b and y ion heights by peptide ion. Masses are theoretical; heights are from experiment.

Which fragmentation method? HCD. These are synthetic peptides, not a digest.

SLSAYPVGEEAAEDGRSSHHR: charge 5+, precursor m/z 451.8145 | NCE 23
    676.309 (I=100) y12++
    611.787 (I=88) y11++
    576.269 (I=80) y10++
    578.603 (I=71) y16+++
    513.229 (I=54) y14+++
    540.750 (I=50) y9++
    522.256 (I=40) b5
    769.341 (I=36) y14++
    619.309 (I=32) b6
    418.715 (I=30) y7++
    476.229 (I=29) y8++
    201.123 (I=20) b2
    408.194 (I=17) y11+++
    384.515 (I=16) y10+++
    632.958 (I=16) y17+++
    546.252 (I=14) y15+++
    175.119 (I=8) y1
    359.193 (I=8) b4
    279.479 (I=6) y7+++
    818.875 (I=5) y15++
    360.836 (I=4) y9+++
    449.237 (I=4) y3
    740.830 (I=4) y13++
    288.155 (I=3) b3
    312.178 (I=3) y2
    225.122 (I=2) y3++
    317.822 (I=2) y8+++
    390.205 (I=2) y6++
    536.269 (I=2) y4
    718.377 (I=2) b7
    867.401 (I=1) y16++

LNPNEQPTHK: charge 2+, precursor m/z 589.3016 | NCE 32
    950.469 (I=100) y8
    475.738 (I=91) y8++
    482.272 (I=68) y4
    853.416 (I=48) y7
    228.134 (I=30) b2
    147.113 (I=25) y1
    739.373 (I=25) y6
    284.172 (I=15) y2
    427.212 (I=9) y7++
    532.760 (I=8) y9++
    610.331 (I=6) y5
    516.249 (I=4) b9++

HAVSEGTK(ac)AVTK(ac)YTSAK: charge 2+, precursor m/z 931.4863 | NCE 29
    209.103 (I=100) b2
    1554.801 (I=41) y14
    308.172 (I=40) b3
    1338.726 (I=33) y12
    1653.869 (I=31) y15
    840.446 (I=29) y7
    569.293 (I=27) y5
    1010.552 (I=27) y9
    1022.527 (I=27) b10
    406.230 (I=21) y4
    923.458 (I=20) b9
    939.515 (I=19) y8
    524.246 (I=18) b5
    852.421 (I=17) b8
    1180.657 (I=16) y10
    305.182 (I=15) y3
    739.398 (I=13) y6
    1293.680 (I=13) b12
    1467.769 (I=11) y13
    682.315 (I=6) b7
    1123.574 (I=6) b11
    1456.743 (I=6) b13
    147.113 (I=5) y1
    218.150 (I=4) y2
    395.204 (I=4) b4

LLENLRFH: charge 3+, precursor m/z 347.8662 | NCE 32
    156.077 (I=100) y1
    686.373 (I=98) y5
    815.416 (I=70) y6
    572.330 (I=33) y4
    459.246 (I=26) y3
    303.145 (I=24) y2
    343.690 (I=12) y5++
    408.212 (I=9) y6++

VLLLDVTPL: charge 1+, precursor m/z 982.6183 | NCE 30
    429.271 (I=100) y4
    326.244 (I=80) b3
    213.160 (I=78) b2
    554.355 (I=34) b5
    229.155 (I=17) y2
    544.298 (I=14) y5
    439.328 (I=11) b4
    330.202 (I=6) y3
    851.524 (I=6) b8
    754.471 (I=5) b7
    653.423 (I=4) b6

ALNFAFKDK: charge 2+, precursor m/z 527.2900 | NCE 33
    869.452 (I=100) y7
    608.340 (I=69) y5
    755.409 (I=56) y6
    185.128 (I=47) b2
    537.303 (I=40) y4
    299.171 (I=29) b3
    390.235 (I=28) y3
    435.229 (I=19) y7++
    262.140 (I=16) y2
    491.771 (I=14) y8++
    147.113 (I=12) y1
    378.208 (I=5) y6++
    446.240 (I=5) b4
    982.536 (I=4) y8
    907.467 (I=3) b8
    517.277 (I=2) b5

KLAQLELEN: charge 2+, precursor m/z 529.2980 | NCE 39
    133.061 (I=100) y1
    683.409 (I=25) b6
    554.366 (I=14) b5
    796.493 (I=12) b7
    441.282 (I=9) b4
    262.103 (I=6) y2
    313.223 (I=6) b3
    242.186 (I=4) b2
    925.535 (I=3) b8
    375.187 (I=2) y3

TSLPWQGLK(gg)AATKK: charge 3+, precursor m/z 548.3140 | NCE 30
    671.385 (I=100) y11++
    727.928 (I=18) y12++
    189.087 (I=11) b2
    622.859 (I=9) y10++
    930.573 (I=9) y8
    147.113 (I=6) y1
    1058.632 (I=6) y9
    771.444 (I=4) y13++
    518.330 (I=3) y5
    275.208 (I=2) y2
    376.255 (I=2) y3
    447.293 (I=2) y4
    529.819 (I=2) y9++
    760.468 (I=2) y6
    380.737 (I=1) y6++
    873.552 (I=1) y7
    1244.711 (I=1) y10

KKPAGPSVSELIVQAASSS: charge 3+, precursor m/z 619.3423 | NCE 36
    129.102 (I=100) b2++
    604.356 (I=88) b12++
    193.082 (I=84) y2
    547.814 (I=66) b11++
    106.050 (I=65) y1
    653.890 (I=43) b13++
    717.919 (I=39) b14++
    753.438 (I=34) b15++
    491.272 (I=26) b10++
    257.197 (I=14) b2
    280.114 (I=13) y3
    1094.620 (I=12) b11
    788.956 (I=11) b16++
    765.462 (I=10) b8
    981.536 (I=9) b10
    1207.704 (I=7) b12
    383.235 (I=6) b8++
    666.393 (I=6) b7
    333.700 (I=4) b7++
    426.751 (I=4) b9++
    649.315 (I=4) y7
    762.399 (I=4) y8
    852.494 (I=4) b9
    864.462 (I=4) y18++
    351.151 (I=3) y4
    422.188 (I=3) y5
    1306.773 (I=3) b13
    425.287 (I=2) b4

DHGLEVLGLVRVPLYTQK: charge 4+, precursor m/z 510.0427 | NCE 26
    637.385 (I=100) y11++
    651.310 (I=45) b6
    552.241 (I=20) b5
    693.927 (I=18) y12++
    552.332 (I=13) y9++
    608.874 (I=11) y10++
    462.954 (I=4) y12+++
    539.282 (I=4) y4
    423.199 (I=3) b4
    644.872 (I=3) b12++
    821.415 (I=3) b8
    253.093 (I=2) b2
    376.219 (I=2) y3
    382.701 (I=2) b7++
    749.419 (I=2) y6
    764.394 (I=2) b7
    147.113 (I=1) y1
    310.115 (I=1) b3
    375.213 (I=1) y6++
    502.798 (I=1) y8++
    743.461 (I=1) y13++